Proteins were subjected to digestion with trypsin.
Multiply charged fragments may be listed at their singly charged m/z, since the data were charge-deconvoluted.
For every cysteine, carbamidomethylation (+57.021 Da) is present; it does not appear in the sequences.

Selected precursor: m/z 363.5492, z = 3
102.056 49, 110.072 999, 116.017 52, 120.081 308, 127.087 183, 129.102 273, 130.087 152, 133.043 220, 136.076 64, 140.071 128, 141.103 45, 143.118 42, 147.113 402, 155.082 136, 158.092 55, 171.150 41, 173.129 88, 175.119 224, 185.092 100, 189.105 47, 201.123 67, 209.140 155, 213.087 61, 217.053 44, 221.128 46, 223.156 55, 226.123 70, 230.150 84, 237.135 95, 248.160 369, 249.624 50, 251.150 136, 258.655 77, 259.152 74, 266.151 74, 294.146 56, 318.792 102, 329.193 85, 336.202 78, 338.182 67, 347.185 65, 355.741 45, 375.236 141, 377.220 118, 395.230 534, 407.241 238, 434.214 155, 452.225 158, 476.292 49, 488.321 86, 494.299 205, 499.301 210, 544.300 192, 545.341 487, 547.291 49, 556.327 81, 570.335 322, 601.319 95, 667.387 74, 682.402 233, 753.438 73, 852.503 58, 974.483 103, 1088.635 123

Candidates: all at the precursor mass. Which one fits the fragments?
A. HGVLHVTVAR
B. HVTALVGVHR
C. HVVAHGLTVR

Which one? C, HVVAHGLTVR.

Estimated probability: 99%
Fragment ions: immonium H (110.072), y5+ (545.341), b4+ (407.241), y6+ (682.402), y1+ (175.119), b5+ (544.300), a2+ (209.140), y3+ (375.236), precursor+ (1088.635), y7++ (377.220), b6+ (601.319), b2+ (237.135), y4+ (488.321), b3+ (336.202), y7+ (753.438), y8+ (852.503), y1-NH3+ (158.092), y9++ (476.292)